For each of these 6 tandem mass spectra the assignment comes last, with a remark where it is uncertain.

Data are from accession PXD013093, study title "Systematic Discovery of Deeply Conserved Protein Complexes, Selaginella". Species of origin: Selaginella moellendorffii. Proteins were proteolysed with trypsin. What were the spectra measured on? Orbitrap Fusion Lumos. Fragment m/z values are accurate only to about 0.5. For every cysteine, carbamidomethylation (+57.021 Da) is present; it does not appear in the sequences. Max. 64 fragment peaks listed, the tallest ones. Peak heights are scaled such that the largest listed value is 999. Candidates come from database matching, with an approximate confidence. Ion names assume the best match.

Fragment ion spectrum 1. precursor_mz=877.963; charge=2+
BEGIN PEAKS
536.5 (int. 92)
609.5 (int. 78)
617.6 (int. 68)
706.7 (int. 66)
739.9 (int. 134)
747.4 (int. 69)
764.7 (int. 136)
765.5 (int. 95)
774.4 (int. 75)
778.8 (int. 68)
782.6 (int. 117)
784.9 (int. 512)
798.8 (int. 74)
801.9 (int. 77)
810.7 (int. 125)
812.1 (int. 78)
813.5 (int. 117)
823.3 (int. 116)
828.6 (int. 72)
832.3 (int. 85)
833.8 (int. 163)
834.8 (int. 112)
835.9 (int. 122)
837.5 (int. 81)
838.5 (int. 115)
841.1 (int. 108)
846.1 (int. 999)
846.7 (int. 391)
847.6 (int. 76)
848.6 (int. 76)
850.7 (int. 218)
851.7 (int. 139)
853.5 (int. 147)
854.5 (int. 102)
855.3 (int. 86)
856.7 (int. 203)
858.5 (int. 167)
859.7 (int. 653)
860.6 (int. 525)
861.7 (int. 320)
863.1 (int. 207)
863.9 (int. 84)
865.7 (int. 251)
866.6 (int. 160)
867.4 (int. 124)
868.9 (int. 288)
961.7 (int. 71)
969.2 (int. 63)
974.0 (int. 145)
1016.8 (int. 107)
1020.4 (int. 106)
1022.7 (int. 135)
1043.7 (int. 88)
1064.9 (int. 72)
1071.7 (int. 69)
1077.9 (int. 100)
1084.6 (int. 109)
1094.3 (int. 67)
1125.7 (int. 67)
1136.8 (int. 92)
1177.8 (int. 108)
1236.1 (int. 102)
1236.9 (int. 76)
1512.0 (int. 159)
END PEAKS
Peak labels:
y5 609.5
y7 +EV 837.5
y9 +KG 1022.7
y10 +N 1136.8
b14 1512.0
Rank 1: LYAATVNKGEVM[+15.9949]AFPK 0.90
Order not fixed by the main ion series: L1-V6, K8-G9, E10-V11, M12-F14, P15-K16

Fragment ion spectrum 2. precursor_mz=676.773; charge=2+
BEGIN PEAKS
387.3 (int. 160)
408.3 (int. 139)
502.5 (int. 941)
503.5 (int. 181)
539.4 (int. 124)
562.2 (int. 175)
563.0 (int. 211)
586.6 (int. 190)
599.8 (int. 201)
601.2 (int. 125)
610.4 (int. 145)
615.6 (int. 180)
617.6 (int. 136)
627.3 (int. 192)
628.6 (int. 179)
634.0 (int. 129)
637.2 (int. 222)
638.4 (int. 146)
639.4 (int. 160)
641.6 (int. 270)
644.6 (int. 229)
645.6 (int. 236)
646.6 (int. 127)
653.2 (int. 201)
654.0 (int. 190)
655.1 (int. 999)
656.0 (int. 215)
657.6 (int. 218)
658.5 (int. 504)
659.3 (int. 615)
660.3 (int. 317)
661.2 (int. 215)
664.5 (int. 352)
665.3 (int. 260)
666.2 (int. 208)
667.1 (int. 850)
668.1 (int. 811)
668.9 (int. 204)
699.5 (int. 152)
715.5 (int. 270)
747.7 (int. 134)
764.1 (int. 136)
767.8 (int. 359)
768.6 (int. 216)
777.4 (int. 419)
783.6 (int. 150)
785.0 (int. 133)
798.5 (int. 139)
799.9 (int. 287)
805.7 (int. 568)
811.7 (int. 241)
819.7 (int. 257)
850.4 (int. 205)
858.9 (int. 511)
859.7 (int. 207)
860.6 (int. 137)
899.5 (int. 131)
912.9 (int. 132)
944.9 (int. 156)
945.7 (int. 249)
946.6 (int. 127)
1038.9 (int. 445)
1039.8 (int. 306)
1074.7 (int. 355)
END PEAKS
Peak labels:
y5 699.5
y6 +V 798.5
y8 +EM[+15.9949] 1074.7
b3 +YDE 408.3
Rank 1: YDEM[+15.9949]VEYMEK 0.60; else YDEMVEYM[+15.9949]EK 0.30
From protein: 14-3-3 domain-containing protein (SELMODRAFT_229825, D8QPI4) | Organism: Selaginella moellendorffii

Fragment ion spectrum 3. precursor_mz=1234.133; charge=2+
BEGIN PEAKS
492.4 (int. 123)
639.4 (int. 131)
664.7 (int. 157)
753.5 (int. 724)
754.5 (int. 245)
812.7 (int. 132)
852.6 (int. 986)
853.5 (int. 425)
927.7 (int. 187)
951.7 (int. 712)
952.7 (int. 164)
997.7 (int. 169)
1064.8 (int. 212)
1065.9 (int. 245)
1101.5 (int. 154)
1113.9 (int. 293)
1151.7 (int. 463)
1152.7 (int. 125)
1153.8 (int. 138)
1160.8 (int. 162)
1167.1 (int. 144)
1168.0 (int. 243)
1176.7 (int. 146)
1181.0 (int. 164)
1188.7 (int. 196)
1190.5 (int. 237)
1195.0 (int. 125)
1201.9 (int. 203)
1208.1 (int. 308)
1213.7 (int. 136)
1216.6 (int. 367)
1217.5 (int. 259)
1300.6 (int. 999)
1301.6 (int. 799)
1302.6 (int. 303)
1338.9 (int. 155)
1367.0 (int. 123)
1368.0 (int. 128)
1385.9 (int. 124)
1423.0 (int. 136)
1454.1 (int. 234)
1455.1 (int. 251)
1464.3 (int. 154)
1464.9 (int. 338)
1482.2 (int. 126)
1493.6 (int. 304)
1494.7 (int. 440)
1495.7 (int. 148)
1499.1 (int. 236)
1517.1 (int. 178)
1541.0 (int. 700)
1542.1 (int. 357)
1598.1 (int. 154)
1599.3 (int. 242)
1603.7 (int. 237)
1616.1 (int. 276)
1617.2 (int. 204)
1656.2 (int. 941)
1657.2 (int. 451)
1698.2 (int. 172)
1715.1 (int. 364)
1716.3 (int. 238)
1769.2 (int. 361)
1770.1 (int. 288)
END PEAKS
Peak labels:
y4 492.4
y5 +F 639.4
y6 +N 753.5
y7 +V 852.6
y8 +V 951.7
y9 +L 1064.8
y10 +S 1151.7
y12 +QS 1367.0
y13 +S 1454.1
y14 +S 1541.0
y15 +D 1656.2
y16 +L 1769.2
y21++ 1113.9
b8 812.7
b9 +D 927.7
b15 1517.1
b16 +V 1616.1
b17 +V 1715.1
b10-NH3 997.7
b14-H2O 1385.9
b15-H2O 1499.1
b16-H2O 1598.1
b17-NH3 1698.2
y6 iso1 754.5
y7 iso1 853.5
y8 iso1 952.7
y10 iso1 1152.7
y12 iso1 1368.0
y13 iso1 1455.1
y14 iso1 1542.1
b16 iso1 1617.2
y15 iso1 1657.2
b17 iso1 1716.3
y16 iso1 1770.1
Rank 1: QIVGSTLLDSSQSSLVVNFESEK 0.99
Order not fixed by the main ion series: Q1-I2, V3-L7, Q12-S13, E20-K23

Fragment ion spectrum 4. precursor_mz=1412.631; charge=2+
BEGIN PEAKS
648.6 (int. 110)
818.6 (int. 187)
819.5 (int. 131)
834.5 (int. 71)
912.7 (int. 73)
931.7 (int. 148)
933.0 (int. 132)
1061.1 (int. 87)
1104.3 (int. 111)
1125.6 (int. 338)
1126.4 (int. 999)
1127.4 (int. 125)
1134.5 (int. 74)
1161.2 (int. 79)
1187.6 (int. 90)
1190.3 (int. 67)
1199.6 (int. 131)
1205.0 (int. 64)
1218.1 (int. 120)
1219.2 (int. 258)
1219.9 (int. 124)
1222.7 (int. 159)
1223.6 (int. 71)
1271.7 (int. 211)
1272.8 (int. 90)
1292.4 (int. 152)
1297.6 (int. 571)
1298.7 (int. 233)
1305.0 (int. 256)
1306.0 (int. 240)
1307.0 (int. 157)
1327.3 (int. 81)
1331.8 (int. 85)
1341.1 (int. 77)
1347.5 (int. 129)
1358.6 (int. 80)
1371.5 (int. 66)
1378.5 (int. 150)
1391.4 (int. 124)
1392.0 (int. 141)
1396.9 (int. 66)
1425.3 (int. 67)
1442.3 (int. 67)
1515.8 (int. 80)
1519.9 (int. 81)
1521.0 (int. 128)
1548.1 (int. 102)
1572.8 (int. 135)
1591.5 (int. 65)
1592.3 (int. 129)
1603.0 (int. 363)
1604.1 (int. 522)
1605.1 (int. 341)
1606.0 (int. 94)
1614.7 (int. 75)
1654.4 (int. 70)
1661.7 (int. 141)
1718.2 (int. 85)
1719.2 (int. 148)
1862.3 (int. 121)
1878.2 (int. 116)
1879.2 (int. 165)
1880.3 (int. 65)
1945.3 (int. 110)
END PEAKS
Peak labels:
y7 818.6
y8 +L 931.7
y14 1603.0
y16 +CD 1878.2
y19++ +PQF 1125.6
y22++ +GTW 1297.6
b10 1222.7
b10 iso1 1223.6
y16 iso1 1879.2
Rank 1: DDGTWPQFCDPSNPFELSQISDLR 0.90
From protein: Uncharacterized protein (SELMODRAFT_184437, D8R484) | Organism: Selaginella moellendorffii | Order not fixed by the main ion series: G3-W5, P6-F8, C9-D10, P11-E16, S18-R24

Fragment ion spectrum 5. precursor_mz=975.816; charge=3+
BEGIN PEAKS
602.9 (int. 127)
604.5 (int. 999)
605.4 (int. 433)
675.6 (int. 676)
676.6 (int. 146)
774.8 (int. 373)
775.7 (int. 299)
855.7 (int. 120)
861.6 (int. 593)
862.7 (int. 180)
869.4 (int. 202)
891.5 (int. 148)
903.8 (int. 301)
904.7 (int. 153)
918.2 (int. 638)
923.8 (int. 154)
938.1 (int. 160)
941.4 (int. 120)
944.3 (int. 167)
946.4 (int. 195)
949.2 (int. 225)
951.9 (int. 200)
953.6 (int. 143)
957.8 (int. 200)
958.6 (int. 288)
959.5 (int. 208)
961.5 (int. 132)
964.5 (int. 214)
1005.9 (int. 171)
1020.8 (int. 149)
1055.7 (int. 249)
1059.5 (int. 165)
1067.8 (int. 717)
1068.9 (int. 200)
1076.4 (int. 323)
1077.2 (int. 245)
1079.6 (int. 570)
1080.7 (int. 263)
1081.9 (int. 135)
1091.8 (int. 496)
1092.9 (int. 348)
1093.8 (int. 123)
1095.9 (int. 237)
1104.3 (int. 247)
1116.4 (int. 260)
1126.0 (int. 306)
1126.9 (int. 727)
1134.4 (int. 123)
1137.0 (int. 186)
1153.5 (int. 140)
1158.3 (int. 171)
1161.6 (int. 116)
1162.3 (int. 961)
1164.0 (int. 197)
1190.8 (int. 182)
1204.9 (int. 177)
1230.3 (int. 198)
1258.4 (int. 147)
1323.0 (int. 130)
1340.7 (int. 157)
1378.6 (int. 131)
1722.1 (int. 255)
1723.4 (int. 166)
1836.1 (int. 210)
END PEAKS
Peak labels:
y6 604.5
y7 +A 675.6
y8 +V 774.8
y9 +E 903.8
y11 +ST 1091.8
y12 +I 1204.9
y26++ 1378.6
b10 1079.6
b12 +GW 1323.0
b16 1722.1
b16++ 861.6
b17++ +I 918.2
b18++ +S 961.5
b21++ +TEV 1126.0
b26++ 1340.7
b20-H2O++ 1067.8
y6 iso1 605.4
y7 iso1 676.6
y9 iso1 904.7
b10 iso1 1080.7
y11 iso1 1092.9
Rank 1: VAEALEYGM[+15.9949]VGWNEGVISTEVAPFGGVK 0.90
Order not fixed by the main ion series: V1-A2, E3-V10, G11-W12, N13-V16, P23-G26, V27-K28

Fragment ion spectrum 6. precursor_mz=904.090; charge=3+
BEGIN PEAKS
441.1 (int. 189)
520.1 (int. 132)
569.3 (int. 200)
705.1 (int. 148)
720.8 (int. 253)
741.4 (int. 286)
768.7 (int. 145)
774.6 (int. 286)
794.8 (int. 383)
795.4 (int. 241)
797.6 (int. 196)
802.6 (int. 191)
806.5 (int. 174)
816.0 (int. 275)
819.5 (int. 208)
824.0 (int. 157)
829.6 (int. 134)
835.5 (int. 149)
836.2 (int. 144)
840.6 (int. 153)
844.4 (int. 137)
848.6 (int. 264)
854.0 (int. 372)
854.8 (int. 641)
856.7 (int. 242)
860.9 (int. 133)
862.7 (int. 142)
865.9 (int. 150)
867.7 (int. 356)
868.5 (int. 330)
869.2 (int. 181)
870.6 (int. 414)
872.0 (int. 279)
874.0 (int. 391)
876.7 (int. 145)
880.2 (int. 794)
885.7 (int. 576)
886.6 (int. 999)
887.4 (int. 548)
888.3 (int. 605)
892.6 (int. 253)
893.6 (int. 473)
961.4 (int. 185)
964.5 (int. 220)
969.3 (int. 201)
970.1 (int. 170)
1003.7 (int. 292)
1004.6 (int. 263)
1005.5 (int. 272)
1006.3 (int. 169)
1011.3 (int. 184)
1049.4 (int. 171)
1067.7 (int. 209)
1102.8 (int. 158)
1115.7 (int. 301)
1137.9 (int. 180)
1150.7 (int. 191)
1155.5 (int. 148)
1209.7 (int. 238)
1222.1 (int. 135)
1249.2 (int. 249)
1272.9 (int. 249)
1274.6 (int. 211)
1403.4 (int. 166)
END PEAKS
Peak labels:
y4 569.3
y6 +TA 741.4
y7 +E 870.6
y9 +NM 1115.7
y15++ 854.8
b9 1003.7
b10 +F 1150.7
b13++ +AAM[+15.9949] 720.8
b8-H2O 886.6
b8-H2O iso1 887.4
Rank 1: DVEDNFAIVFAAM[+15.9949]GVNMETAQFFK 0.80; else DVEDNFAIVFAAMGVNM[+15.9949]ETAQFFK 0.10